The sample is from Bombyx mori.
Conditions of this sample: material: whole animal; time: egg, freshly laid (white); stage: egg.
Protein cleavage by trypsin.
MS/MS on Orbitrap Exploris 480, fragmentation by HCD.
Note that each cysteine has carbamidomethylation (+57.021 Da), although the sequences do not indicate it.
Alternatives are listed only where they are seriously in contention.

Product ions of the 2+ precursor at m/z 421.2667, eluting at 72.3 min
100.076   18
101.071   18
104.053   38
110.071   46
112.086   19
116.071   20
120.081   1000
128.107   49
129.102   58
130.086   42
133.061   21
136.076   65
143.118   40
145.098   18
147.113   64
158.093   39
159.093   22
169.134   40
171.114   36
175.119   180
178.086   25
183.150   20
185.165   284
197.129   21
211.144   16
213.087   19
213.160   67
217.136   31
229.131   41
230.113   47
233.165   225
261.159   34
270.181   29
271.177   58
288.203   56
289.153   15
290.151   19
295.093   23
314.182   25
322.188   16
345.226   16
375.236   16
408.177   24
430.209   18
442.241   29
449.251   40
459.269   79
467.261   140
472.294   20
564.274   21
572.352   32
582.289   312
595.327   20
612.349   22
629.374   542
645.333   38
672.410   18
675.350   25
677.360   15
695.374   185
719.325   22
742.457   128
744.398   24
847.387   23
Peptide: VLGINGLR
How sure: high, 99%
Next best: none found
Error: +0.8 ppm
Matched intensity: 34%
Bonds covered: 7 of 7
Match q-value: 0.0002
Fragment assignments:
- 112.086: Imm-R-NH3
- 158.093: y1-NH3
- 175.119: y1
- 185.165: a2
- 213.160: b2
- 270.181: b3
- 271.177: y2-NH3
- 288.203: y2
- 345.226: y3
- 442.241: y4-NH3
- 459.269: y4
- 572.352: y5
- 612.349: y6-NH3
- 629.374: y6
- 742.457: y7